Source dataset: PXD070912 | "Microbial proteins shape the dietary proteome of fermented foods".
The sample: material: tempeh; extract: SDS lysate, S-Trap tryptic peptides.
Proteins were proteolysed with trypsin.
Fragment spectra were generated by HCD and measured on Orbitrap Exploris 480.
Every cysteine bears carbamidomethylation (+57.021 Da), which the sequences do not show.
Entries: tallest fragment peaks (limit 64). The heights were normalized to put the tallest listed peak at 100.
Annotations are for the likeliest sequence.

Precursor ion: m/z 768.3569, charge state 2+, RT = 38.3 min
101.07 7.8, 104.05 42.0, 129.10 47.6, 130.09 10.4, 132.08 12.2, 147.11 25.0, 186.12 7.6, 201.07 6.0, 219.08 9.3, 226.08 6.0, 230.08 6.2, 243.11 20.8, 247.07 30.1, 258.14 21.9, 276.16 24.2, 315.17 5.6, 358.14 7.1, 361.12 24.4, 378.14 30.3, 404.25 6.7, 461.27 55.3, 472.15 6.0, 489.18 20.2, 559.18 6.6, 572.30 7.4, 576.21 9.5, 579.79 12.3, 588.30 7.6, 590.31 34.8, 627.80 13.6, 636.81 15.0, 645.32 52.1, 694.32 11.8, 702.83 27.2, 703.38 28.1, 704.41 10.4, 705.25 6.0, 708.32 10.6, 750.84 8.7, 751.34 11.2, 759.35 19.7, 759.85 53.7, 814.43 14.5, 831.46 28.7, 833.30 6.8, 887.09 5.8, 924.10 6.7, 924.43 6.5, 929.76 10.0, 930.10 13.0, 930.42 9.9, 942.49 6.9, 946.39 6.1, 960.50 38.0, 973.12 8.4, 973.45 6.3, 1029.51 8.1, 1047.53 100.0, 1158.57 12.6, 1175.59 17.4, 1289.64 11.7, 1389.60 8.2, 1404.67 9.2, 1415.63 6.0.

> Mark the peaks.
147.11 is y1 +K; 276.16 is y2 +E; 404.25 is y3 +K; 461.27 is y4 +G; 590.31 is y5 +E; 831.46 is y7 +QL; 960.50 is y8 +E; 1047.53 is y9 +S; 1175.59 is y10 +Q; 588.30 is y10 2+; 1289.64 is y11 +N; 645.32 is y11 2+; 1404.67 is y12 +D; 702.83 is y12 2+; 247.07 is b2 +MD; 361.12 is b3 +N; 489.18 is b4 +Q; 576.21 is b5 +S; 705.25 is b6 +E; 946.39 is b8 +QL; 1389.60 is b12; 129.10 is y1-H2O; 130.09 is y1-NH3; 258.14 is y2-H2O; 572.30 is y5-H2O; 814.43 is y7-NH3; 942.49 is y8-H2O; 1029.51 is y9-H2O; 1158.57 is y10-NH3; 579.79 is y10-NH3 2+; 636.81 is y11-NH3 2+; 694.32 is y12-NH3 2+; 472.15 is b4-NH3; 559.18 is b5-NH3; 219.08 is a2; 759.35 is precursor-H2O 2+; 759.85 is precursor-NH3 2+; 186.12 is int GK; 230.08 is int DN; 243.11 is int NQ; 315.17 is int EGK; 358.14 is int DNQ; 101.07 is imm(Q); 104.05 is imm(M)

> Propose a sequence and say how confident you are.
MDNQSEQLEGKEK
Confidence in the match: 0.99

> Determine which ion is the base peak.
The annotation at m/z 1047.53 is y9, which stands for the last 9 residues (SEQLEGKEK), charge 1+.

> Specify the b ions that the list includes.
b2, b3, b4, b5, b6, b8 and b12.